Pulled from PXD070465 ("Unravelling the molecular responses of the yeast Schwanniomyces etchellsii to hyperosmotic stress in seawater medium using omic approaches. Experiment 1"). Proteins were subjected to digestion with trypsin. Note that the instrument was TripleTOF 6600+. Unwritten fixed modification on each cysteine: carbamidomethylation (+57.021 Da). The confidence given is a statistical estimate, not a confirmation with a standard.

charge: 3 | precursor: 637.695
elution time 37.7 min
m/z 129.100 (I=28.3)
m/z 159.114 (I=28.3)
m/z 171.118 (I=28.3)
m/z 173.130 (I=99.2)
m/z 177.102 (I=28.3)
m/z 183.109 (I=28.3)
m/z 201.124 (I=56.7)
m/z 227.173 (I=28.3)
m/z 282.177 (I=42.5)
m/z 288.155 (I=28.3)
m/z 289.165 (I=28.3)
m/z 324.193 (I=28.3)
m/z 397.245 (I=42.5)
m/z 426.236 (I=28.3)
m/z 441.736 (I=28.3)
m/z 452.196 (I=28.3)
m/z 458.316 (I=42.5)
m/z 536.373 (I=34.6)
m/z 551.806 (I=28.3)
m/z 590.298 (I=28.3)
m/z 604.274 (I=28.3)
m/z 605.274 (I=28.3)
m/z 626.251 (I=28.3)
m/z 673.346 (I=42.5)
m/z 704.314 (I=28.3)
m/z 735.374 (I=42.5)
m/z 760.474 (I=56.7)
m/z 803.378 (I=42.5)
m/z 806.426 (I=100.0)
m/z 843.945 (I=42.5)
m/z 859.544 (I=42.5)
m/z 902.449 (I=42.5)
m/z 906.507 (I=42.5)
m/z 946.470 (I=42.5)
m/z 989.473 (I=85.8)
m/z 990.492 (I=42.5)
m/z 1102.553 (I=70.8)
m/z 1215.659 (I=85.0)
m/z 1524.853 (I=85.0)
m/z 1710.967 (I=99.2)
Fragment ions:
289.165 y2
704.314 y5
803.378 y6
902.449 y7
989.473 y8
1102.553 y9
1215.659 y10
1524.853 y13
1710.967 y15
906.507 y16++
201.124 b2
282.177 b3-H2O
173.130 a2
288.155 int TVS
397.245 int VSPL
Proposed peptide: VTVSPLVLLSVVDHYNR
How sure: 99%
Other possibilities: none in contention
Elemental formula: C87H143N23O25
Calculated mass: 1910.0625 Da
Share of listed intensity explained: 49%
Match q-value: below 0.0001
Measured neutral mass: 1910.063 Da